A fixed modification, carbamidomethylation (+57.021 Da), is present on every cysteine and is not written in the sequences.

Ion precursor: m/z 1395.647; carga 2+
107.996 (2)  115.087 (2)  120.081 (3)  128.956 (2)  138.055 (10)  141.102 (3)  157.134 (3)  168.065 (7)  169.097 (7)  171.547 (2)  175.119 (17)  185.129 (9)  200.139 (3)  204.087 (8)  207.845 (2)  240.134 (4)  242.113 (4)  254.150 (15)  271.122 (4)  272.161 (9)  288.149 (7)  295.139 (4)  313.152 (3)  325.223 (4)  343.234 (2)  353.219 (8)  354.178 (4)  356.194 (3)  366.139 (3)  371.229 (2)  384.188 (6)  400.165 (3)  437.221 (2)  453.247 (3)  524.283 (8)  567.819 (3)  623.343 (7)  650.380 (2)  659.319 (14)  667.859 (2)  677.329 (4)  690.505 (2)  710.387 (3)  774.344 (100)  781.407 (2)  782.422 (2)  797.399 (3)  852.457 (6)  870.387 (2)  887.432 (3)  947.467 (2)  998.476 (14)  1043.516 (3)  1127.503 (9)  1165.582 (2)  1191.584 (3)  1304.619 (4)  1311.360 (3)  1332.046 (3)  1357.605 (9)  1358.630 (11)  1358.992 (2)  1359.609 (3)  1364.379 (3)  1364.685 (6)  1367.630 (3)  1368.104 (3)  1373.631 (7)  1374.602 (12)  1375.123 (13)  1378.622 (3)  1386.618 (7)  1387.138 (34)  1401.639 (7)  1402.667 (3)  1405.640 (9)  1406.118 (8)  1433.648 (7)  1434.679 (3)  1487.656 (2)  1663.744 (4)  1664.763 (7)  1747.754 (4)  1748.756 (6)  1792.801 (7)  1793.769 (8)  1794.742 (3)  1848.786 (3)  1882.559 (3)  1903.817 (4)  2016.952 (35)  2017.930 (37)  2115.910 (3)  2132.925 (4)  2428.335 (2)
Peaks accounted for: 175.12 -> y1 +R; 797.40 -> y6; 998.48 -> y8 +SN; 1127.50 -> y9 +E; 1357.61 -> y11 +TE; 1747.75 -> y14 +FNE; 1903.82 -> y16 +GV; 2016.95 -> y17 +L; 288.15 -> b2 +MR; 659.32 -> b5 +ELE; 774.34 -> b6 +D; 887.43 -> b7 +L; 1043.52 -> b9 +GV; 1304.62 -> b11 +FN; 1433.65 -> b12 +E; 1663.74 -> b14 +TE; 1792.80 -> b15 +E; 271.12 -> b2-17; 400.17 -> b3-17; 870.39 -> b7-17; 1386.62 -> parent-18^2; 1387.14 -> parent-17^2; 120.08 -> imm F; 1748.76 -> y14 isotope
Peptide call: MRELEDLGVFNETEESNLNMYTR - very high, 99%
Modified residues: none; Chemical formula: C117H184N32O43S2; Share of listed intensity explained: 46%; Bonds covered: 11 of 22; Residues the ladder does not order: M1-R2, E3-E5, G8-V9, F10-N11, T13-E14, S16-N17, L18-T22

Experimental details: The sample derives from Homo sapiens. Sample details: extract: whole proteome; method: triplex SILAC (light/medium/heavy), basic reversed-phase fractionation, Q Exactive; silac mix: light DMSO, medium lenalidomide 1 uM, heavy lenalidomide 10 uM; fraction: 03. Proteins were digested with trypsin. Fragmentation was done with HCD.